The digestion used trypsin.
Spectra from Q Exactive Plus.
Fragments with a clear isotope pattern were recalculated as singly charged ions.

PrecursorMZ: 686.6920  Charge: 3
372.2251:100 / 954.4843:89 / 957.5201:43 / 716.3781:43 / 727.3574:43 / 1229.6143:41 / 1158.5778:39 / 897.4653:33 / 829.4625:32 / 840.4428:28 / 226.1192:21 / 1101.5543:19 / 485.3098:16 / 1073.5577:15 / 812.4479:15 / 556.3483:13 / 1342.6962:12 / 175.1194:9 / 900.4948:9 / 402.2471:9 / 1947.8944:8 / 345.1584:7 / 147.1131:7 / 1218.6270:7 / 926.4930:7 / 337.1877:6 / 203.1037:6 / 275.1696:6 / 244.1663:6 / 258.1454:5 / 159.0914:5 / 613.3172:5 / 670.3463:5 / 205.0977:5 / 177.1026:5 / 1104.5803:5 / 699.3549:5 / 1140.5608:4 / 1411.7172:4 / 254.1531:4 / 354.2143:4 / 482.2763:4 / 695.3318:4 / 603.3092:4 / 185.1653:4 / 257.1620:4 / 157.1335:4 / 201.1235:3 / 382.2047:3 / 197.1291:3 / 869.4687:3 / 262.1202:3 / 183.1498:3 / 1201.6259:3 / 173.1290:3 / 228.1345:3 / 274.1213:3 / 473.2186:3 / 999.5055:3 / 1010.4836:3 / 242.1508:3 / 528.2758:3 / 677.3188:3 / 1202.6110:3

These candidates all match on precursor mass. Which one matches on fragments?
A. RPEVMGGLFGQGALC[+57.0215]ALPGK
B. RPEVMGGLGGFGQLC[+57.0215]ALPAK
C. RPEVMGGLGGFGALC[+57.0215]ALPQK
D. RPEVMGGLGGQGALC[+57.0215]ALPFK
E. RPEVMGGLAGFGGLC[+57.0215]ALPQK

C, RPEVMGGLGGFGALC[+57.0215]ALPQK. Count of matched b and y ions: 10 for A, 14 for B, 21 for C, 10 for D and 15 for E.

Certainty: 99%
Peak labels:
- 147.1131: y1 +K
- 275.1696: y2 +Q
- 372.2251: y3 +P
- 485.3098: y4 +L
- 556.3483: y5 +A
- 716.3781: y6 +C[+57.0215]
- 829.4625: y7 +L
- 900.4948: y8 +A
- 957.5201: y9 +G
- 1104.5803: y10 +F
- 1218.6270: y12 +GG
- 482.2763: b4
- 613.3172: b5 +M
- 727.3574: b7 +GG
- 840.4428: b8 +L
- 897.4653: b9 +G
- 954.4843: b10 +G
- 1101.5543: b11 +F
- 1158.5778: b12 +G
- 1229.6143: b13 +A
- 1342.6962: b14 +L
- 257.1620: y2-H2O
- 258.1454: y2-NH3
- 354.2143: y3-H2O
- 699.3549: y6-NH3
- 1140.5608: b12-H2O
- 812.4479: a8
- 869.4687: a9
- 926.4930: a10
- 1073.5577: a11
- 1201.6259: a13
- 177.1026: GF-CO internal
- 205.0977: GF internal
- 226.1192: PQ internal
- 228.1345: GGL internal
- 242.1508: GAL internal
- 262.1202: GGF internal
- 274.1213: LC[+57.0215] internal
- 345.1584: ALC[+57.0215] internal